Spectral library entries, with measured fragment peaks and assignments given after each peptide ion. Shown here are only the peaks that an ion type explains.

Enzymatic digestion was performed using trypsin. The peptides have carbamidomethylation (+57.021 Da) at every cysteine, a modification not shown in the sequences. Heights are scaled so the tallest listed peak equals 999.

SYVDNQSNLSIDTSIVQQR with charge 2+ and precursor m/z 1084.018
- 175.122 300 <y(1)>
- 223.111 999 <a(2)>
- 251.097 220 <b(2)>
- 286.154 180 <y(2)-NH3>
- 303.177 200 <y(2)>
- 358.140 180 <internal DNQ>
- 414.218 225 <y(3)-NH3>
- 431.236 607 <y(3)>
- 530.297 480 <y(4)>
- 643.385 260 <y(5)>
- 730.429 320 <y(6)>
- 831.485 448 <y(7)>
- 946.478 547 <y(8)>
- 1059.579 260 <y(9)>
- 1146.630 471 <y(10)>
- 1259.725 180 <y(11)>
- 1373.692 300 <y(12)>
- 1460.752 444 <y(13)>
ID confidence: secure

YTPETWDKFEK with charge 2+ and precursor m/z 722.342
- 129.104 571 <y(1)-H2O>
- 130.089 429 <y(1)-NH3>
- 136.080 879 <a(1)>
- 147.114 380 <y(1)>
- 237.128 999 <a(2)>
- 258.145 476 <y(2)-H2O>
- 276.165 380 <y(2)>
- 403.161 618 <internal TWD>
- 423.220 476 <y(3)>
- 551.312 691 <y(4)>
- 852.414 394 <y(6)>
- 953.486 523 <y(7)>
- 1082.506 334 <y(8)>
- 1179.541 333 <y(9)>
ID confidence: secure